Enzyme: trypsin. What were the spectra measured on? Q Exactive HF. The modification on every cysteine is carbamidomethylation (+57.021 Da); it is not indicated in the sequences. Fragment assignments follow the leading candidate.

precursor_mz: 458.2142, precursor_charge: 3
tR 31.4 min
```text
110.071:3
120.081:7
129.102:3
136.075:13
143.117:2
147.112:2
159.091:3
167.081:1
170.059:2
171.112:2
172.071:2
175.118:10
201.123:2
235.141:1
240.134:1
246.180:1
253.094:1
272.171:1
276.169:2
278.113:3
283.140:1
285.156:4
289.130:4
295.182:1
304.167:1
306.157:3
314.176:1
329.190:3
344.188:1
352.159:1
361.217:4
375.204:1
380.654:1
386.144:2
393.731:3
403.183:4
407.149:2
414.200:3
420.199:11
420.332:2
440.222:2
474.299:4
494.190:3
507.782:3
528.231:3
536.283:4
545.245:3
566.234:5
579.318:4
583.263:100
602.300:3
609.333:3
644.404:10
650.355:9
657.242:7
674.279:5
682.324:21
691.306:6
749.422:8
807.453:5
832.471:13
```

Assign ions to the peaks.
y1 175.118 | y2 306.157 | y3 420.199 | y4 583.263 | y5 682.324 | b2 172.071 | b3 285.156 | b4 414.200 | b5 528.231 | b6 691.306 | y2-NH3 289.130 | y3-NH3 403.183 | y4-NH3 566.234 | b6-NH3 674.279 | GL-CO internal 143.117 | GL internal 171.112 | NY internal 278.113 | Y immonium 136.075

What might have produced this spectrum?
NGLENYVYNMR
Estimated confidence: 0.99
Close rivals: none

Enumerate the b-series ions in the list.
b2, b3, b4, b5 and b6.

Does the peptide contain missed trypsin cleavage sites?
None were missed.